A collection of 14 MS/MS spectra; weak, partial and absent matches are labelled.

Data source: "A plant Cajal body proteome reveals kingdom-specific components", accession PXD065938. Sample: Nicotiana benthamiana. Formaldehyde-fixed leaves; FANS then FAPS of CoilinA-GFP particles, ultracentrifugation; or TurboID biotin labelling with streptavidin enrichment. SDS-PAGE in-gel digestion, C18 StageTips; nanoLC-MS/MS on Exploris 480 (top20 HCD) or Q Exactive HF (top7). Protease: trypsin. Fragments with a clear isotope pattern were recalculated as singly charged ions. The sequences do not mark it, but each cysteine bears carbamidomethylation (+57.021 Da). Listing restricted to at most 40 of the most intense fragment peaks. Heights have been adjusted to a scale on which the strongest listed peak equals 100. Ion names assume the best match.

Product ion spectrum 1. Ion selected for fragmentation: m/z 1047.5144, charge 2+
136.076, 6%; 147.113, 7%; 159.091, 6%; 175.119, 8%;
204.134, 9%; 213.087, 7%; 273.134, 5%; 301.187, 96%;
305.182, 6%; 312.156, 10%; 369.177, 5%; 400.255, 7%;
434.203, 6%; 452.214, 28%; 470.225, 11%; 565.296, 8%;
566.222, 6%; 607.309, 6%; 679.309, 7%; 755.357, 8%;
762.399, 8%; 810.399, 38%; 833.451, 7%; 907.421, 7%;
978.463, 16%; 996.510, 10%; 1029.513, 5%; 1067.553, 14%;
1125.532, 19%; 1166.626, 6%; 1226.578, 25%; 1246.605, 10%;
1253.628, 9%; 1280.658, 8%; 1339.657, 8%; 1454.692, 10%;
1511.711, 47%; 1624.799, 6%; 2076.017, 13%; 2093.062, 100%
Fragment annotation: 175.119 [y1] | 978.463 [y8] | 1125.532 [y9] | 1226.578 [y10] | 1339.657 [y11] | 1454.692 [y12] | 1511.711 [y13] | 1624.799 [y14] | 213.087 [b2] | 312.156 [b3] | 369.177 [b4] | 470.225 [b5] | 755.357 [b8] | 452.214 [b5-H2O] | 565.296 [b6-H2O] | 159.091 [immonium W]
Peptide candidates:
* (+26)-EGVGTLGDLTFTDNSSWIR - very likely

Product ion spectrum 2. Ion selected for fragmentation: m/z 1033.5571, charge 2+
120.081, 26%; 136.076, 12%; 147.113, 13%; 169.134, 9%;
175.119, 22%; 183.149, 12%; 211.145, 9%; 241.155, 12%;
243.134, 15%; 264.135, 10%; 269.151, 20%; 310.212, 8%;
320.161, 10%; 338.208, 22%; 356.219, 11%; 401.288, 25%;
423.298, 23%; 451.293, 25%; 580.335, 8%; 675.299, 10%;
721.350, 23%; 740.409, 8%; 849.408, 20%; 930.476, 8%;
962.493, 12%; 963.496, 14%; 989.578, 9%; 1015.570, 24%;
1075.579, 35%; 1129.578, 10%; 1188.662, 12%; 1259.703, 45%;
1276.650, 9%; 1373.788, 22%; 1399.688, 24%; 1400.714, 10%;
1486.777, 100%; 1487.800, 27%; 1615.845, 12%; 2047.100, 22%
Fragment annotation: 147.113 [y1] | 721.350 [y7] | 849.408 [y8] | 962.493 [y9] | 1075.579 [y10] | 1188.662 [y11] | 1259.703 [y12] | 675.299 [b6-NH3] | 264.135 [a2] | 338.208 [internal EIL-H2O] | 356.219 [internal EIL] | 136.076 [immonium Y] | 963.496 [y9 M+1]
Peptide candidates:
* QYASEILAILLQSSTGNQK at M+2 - very likely

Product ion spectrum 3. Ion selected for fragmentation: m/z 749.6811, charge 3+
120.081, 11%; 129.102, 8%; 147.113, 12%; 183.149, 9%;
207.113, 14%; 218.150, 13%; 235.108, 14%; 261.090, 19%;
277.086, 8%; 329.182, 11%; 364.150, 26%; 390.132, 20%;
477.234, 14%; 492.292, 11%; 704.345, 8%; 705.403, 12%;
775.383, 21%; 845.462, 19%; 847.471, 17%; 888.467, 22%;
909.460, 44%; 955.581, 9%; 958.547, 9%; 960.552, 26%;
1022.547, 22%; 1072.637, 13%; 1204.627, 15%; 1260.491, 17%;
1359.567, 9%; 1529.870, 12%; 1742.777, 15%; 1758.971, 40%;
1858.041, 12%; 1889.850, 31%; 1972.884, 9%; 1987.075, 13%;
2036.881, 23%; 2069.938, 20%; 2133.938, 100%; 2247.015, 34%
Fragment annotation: 147.113 [y1] | 218.150 [y2] | 704.345 [y6] | 775.383 [y7] | 888.467 [y8] | 1742.777 [y16] | 1889.850 [y17] | 2036.881 [y18] | 2133.938 [y19] | 1260.491 [b11] | 1359.567 [b12] | 129.102 [y1-H2O] | 329.182 [y3-H2O] | 1972.884 [y18-CH4SO] | 2069.938 [y19-CH4SO] | 183.149 [a2] | 2247.015 [prec] | 120.081 [immonium F]
Peptide candidates:
* LPM(ox)FGCTDATQVLAEVEEAK and a sodium ion in place of a proton (+21.982 Da), position not fixed by the fragments - very likely

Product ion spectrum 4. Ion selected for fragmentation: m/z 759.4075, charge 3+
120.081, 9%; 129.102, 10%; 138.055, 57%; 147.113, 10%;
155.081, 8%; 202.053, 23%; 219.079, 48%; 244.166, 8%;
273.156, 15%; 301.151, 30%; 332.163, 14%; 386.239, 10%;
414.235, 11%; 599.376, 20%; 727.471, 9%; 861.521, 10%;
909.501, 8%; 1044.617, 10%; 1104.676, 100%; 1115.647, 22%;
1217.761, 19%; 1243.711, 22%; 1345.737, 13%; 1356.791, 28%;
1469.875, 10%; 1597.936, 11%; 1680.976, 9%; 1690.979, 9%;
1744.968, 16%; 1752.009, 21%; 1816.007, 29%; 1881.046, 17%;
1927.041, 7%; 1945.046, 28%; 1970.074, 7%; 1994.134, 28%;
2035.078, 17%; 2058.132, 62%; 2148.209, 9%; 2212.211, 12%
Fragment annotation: 147.113 [y1] | 1744.968 [y15] | 1816.007 [y16] | 1945.046 [y17] | 2058.132 [y18] | 219.079 [b2] | 332.163 [b3] | 129.102 [y1-H2O] | 1927.041 [y17-H2O] | 155.081 [b2-CH4SO]
Peptide candidates:
* AM(ox)LEAMQPLQAAM(diox)VKLELLK - long shot
* AM(ox)LEAM(diox)QPLQAAMVKLELLK - long shot

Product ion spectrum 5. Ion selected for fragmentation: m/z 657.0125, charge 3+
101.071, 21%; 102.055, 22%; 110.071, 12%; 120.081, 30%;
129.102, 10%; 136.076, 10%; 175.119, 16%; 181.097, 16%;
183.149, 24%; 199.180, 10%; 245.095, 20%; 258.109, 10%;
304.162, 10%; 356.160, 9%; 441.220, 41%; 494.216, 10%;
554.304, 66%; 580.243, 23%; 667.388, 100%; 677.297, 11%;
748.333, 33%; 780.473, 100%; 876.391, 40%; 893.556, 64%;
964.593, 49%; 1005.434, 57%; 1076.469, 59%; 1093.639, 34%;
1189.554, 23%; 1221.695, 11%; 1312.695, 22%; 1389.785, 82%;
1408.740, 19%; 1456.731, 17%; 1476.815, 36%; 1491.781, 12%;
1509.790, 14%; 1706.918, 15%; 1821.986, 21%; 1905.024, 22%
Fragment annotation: 175.119 [y1] | 304.162 [y2] | 441.220 [y3] | 554.304 [y4] | 667.388 [y5] | 780.473 [y6] | 893.556 [y7] | 964.593 [y8] | 1093.639 [y9] | 1221.695 [y10] | 1389.785 [y12] | 1476.815 [y13] | 1821.986 [y16] | 245.095 [b2] | 580.243 [b5] | 677.297 [b6] | 748.333 [b7] | 876.391 [b8] | 1005.434 [b9] | 1076.469 [b10] | 1189.554 [b11] | 1706.918 [y15-H2O] | 181.097 [b2-CH4SO] | 258.109 [internal QE] | 101.071 [immonium Q] | 102.055 [immonium E] | 110.071 [immonium H] | 120.081 [immonium F]
Peptide candidates:
* M(ox)PTFSPAQEALLLIHER - likely

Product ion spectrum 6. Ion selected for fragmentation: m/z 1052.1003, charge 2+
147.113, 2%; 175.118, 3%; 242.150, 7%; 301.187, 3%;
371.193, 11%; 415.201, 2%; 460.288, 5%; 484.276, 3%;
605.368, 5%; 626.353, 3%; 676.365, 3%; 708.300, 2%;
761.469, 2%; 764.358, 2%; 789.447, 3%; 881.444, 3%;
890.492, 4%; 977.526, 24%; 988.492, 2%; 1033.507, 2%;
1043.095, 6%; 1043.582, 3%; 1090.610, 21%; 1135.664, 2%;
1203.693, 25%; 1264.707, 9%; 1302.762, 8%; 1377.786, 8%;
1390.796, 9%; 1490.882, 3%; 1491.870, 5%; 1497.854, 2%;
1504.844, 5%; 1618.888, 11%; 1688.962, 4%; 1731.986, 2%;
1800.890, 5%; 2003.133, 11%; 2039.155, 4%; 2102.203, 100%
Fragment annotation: 147.113 [y1] | 605.368 [y5] | 761.469 [y6] | 1135.664 [y9] | 1264.707 [y10] | 1377.786 [y11] | 1490.882 [y12] | 2003.133 [y17] | 1497.854 [b13] | 789.447 [b14-NH3(2+)] | 1043.095 [prec-NH3(2+)] | 2102.203 [prec]
Peptide candidates:
* VPTNSLLIENFLRPFTLK at M+1 - very likely

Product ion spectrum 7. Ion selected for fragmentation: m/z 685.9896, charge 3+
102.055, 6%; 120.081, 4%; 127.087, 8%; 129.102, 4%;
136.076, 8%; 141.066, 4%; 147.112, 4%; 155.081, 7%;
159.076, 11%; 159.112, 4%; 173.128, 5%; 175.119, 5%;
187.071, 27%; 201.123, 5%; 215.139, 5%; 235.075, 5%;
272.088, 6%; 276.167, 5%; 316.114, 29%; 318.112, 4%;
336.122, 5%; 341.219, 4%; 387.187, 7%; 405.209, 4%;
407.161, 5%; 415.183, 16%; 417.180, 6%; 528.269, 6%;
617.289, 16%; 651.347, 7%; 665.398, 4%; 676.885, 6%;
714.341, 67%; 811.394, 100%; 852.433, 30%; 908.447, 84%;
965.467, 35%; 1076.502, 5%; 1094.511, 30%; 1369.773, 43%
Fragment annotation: 175.119 [y1] | 405.209 [y3] | 617.289 [y5] | 714.341 [y6] | 811.394 [y7] | 908.447 [y8] | 965.467 [y9] | 1094.511 [y10] | 187.071 [b2] | 316.114 [b3] | 415.183 [b4] | 528.269 [b5] | 1076.502 [y10-H2O] | 159.076 [a2] | 387.187 [a4] | 127.087 [internal GP-CO] | 155.081 [internal GP] | 173.128 [internal IS-CO] | 201.123 [internal IS] | 235.075 [internal SM(ox)] | 318.112 [internal SM(ox)T-H2O] | 336.122 [internal SM(ox)T] | 102.055 [immonium E]
Peptide candidates:
* GEEVISM(ox)TVEGPPPPDE(me)SR - likely
* GEEVISM(ox)TVEGPPPPDESR(me) - long shot

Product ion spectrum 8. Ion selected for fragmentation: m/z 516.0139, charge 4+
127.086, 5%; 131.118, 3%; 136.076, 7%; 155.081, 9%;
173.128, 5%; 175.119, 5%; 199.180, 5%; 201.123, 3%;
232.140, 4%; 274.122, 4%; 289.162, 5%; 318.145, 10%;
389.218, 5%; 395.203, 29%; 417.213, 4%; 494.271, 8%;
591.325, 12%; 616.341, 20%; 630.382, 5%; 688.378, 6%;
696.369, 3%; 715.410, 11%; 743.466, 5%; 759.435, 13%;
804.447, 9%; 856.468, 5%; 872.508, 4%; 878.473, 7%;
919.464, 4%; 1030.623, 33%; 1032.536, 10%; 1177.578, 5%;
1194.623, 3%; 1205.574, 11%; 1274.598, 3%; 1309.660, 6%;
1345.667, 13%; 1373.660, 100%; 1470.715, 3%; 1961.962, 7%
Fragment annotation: no ion series assigned
Peptide candidates: not identified

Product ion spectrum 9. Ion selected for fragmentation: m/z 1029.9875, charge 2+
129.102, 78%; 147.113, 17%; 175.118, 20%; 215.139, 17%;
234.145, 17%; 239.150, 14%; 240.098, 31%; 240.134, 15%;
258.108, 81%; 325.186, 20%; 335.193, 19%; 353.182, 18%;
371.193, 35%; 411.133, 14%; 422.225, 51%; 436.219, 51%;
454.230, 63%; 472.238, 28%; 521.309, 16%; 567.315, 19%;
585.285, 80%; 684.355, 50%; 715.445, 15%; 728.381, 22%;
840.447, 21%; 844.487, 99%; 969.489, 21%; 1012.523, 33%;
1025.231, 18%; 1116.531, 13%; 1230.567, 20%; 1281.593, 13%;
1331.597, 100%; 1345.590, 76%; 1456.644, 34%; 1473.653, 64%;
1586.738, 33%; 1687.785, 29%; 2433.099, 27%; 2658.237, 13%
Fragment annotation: 147.113 [y1] | 234.145 [y2] | 335.193 [y3] | 422.225 [y4] | 585.285 [y5] | 684.355 [y6] | 840.447 [y8] | 969.489 [y9] | 1116.531 [y10] | 1230.567 [y11] | 1345.590 [y12] | 1473.653 [y13] | 1586.738 [y14] | 1687.785 [y15] | 258.108 [b2] | 371.193 [b3] | 472.238 [b4] | 129.102 [y1-H2O] | 1281.593 [y12-CH4SO] | 240.098 [b2-H2O] | 353.182 [b3-H2O] | 454.230 [b4-H2O] | 567.315 [b5-H2O] | 215.139 [internal IT]
Peptide candidates:
* EQITLQDNM(ox)EGVVYSTSK at M+1 - near certain

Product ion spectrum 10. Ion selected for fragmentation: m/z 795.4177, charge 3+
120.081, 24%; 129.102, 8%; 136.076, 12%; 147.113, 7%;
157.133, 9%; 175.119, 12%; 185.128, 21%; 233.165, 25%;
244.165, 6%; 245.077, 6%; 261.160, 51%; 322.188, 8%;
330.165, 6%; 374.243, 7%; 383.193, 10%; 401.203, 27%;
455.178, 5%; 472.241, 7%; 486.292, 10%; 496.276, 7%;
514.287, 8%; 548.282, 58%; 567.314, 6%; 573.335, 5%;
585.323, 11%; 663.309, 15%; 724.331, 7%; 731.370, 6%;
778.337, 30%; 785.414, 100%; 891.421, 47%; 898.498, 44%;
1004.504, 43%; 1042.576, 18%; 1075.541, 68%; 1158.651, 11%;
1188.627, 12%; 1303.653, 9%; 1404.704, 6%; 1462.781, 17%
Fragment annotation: no ion series assigned
Peptide candidates: not identified

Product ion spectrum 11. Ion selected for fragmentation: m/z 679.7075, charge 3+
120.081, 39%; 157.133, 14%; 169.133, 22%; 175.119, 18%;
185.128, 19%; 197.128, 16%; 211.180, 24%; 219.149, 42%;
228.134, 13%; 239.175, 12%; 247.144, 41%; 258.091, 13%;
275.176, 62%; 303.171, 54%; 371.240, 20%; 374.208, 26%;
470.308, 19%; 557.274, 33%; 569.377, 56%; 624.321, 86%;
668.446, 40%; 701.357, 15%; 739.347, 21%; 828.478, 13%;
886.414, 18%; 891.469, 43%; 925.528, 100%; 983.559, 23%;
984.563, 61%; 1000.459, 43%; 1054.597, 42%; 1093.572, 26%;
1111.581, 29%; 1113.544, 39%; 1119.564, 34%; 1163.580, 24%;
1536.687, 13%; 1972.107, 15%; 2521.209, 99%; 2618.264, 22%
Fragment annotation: 175.119 [y1] | 371.240 [y3] | 470.308 [y4] | 569.377 [y5] | 668.446 [y6] | 828.478 [y7] | 925.528 [y8] | 185.128 [b2] | 1111.581 [b10] | 1093.572 [b10-H2O] | 157.133 [a2]
Peptide candidates:
* LAIIDHITSM(ox)PCVVVPVR at M+1 - very likely

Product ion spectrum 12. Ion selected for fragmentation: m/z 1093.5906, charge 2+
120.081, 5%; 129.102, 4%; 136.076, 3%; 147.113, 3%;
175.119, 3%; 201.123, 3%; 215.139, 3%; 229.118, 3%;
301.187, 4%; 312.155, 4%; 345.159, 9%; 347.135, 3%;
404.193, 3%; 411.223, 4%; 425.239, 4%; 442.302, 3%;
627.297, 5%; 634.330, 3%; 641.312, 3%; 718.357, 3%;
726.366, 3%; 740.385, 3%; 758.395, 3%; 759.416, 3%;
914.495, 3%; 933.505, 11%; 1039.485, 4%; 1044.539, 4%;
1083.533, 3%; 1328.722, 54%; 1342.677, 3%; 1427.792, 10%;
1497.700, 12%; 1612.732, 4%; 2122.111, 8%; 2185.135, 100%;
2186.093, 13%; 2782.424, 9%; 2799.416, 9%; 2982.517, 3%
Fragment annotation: 147.113 [y1] | 933.505 [y8] | 1328.722 [y12] | 1427.792 [y13] | 758.395 [b7] | 129.102 [y1-H2O] | 1044.539 [y9-NH3] | 312.155 [b3-H2O] | 425.239 [b4-H2O] | 641.312 [b6-H2O] | 740.385 [b7-H2O] | 215.139 [a2] | 120.081 [immonium F]
Peptide candidates:
* EISISEVVPAVQPNLFDISK at M+1 - toss-up

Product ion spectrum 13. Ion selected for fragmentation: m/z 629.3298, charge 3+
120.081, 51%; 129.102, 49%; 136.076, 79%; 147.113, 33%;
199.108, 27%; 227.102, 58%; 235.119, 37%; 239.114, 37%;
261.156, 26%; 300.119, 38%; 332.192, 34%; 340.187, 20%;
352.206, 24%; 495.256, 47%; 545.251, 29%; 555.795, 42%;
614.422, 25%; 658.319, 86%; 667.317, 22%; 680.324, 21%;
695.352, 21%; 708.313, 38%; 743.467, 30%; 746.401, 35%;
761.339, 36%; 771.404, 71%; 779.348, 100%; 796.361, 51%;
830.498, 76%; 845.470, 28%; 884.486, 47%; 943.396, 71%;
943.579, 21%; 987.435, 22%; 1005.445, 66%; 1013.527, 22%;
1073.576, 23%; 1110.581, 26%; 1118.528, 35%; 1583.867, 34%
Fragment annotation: 147.113 [y1] | 680.324 [y6] | 695.352 [b7] | 129.102 [y1-H2O]
Peptide candidates:
* APP(ox)GAWVLIEGVDASIM(ox)K - long shot
* APPGAW(ox)VLIEGVDASIM(ox)K - long shot

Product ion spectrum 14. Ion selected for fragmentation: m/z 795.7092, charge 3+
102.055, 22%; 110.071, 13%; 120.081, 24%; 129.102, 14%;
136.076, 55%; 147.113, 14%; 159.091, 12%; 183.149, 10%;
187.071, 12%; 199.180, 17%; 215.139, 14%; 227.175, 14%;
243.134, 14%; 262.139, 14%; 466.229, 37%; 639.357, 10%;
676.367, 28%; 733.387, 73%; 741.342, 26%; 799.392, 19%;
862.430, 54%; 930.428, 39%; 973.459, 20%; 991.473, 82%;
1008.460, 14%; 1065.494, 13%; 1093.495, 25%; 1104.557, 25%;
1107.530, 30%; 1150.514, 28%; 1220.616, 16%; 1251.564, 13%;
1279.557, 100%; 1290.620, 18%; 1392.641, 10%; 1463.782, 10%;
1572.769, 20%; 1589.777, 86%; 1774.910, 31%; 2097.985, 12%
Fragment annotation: 147.113 [y1] | 262.139 [y2] | 466.229 [y4] | 676.367 [y6] | 733.387 [y7] | 862.430 [y8] | 991.473 [y9] | 1104.557 [y10] | 1290.620 [y12] | 227.175 [b2] | 639.357 [b5] | 799.392 [b6] | 930.428 [b7] | 1093.495 [b8] | 1150.514 [b9] | 1279.557 [b10] | 1392.641 [b11] | 129.102 [y1-H2O] | 973.459 [y9-H2O] | 199.180 [a2] | 1065.494 [a8] | 1251.564 [a10] | 187.071 [internal GE] | 215.139 [internal EI-CO] | 243.134 [internal EI] | 102.055 [immonium E] | 110.071 [immonium H] | 120.081 [immonium F] | 136.076 [immonium Y]
Peptide candidates:
* ILQHFCMYGEIEEGPLGFDK at M+2 - near certain